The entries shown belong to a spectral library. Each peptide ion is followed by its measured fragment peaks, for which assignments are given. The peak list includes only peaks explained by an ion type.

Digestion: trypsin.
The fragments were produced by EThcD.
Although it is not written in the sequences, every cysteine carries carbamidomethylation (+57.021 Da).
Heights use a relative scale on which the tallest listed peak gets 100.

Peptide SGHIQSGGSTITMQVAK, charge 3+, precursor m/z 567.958
m/z 1542.793 abundance 6 assignment z15+H
m/z 1501.739 abundance 16 assignment c15
m/z 1405.730 abundance 7 assignment z14+H
m/z 1402.671 abundance 34 assignment c14
m/z 1291.642 abundance 12 assignment z13
m/z 1274.614 abundance 57 assignment c13
m/z 1163.581 abundance 24 assignment z12
m/z 1143.573 abundance 24 assignment c12
m/z 1092.570 abundance 6 assignment y11
m/z 1076.551 abundance 13 assignment z11
m/z 1042.526 abundance 8 assignment c11
m/z 1019.525 abundance 9 assignment z10
m/z 962.507 abundance 10 assignment z9
m/z 929.442 abundance 15 assignment c10
m/z 912.415 abundance 9 assignment b10
m/z 891.497 abundance 6 assignment y8
m/z 875.476 abundance 20 assignment z8
m/z 874.469 abundance 6 assignment y8-NH3
m/z 811.366 abundance 6 assignment b9
m/z 790.448 abundance 21 assignment y7
m/z 786.893 abundance 31 assignment c16 2+
m/z 778.379 abundance 14 assignment b16 2+
m/z 774.429 abundance 11 assignment z7
m/z 771.396 abundance 56 assignment z15 2+
m/z 742.860 abundance 13 assignment b15 2+
m/z 741.363 abundance 19 assignment c8
m/z 684.342 abundance 8 assignment c7
m/z 677.364 abundance 59 assignment y6
m/z 661.345 abundance 9 assignment z6
m/z 627.320 abundance 23 assignment c6
m/z 576.316 abundance 14 assignment y5
m/z 563.776 abundance 16 assignment b12 2+
m/z 561.953 abundance 100 assignment p-H2O 3+
m/z 560.298 abundance 9 assignment z5
m/z 540.287 abundance 27 assignment c5
m/z 513.253 abundance 41 assignment b11 2+
m/z 504.248 abundance 36 assignment b11-H2O 2+
m/z 456.711 abundance 24 assignment b10 2+
m/z 447.706 abundance 13 assignment b10-H2O 2+
m/z 446.250 abundance 8 assignment y8 2+
m/z 445.277 abundance 8 assignment y4
m/z 429.257 abundance 10 assignment z4
m/z 412.230 abundance 9 assignment c4
m/z 299.146 abundance 6 assignment c3
m/z 202.130 abundance 8 assignment z2
m/z 147.112 abundance 9 assignment y1
How sure: firm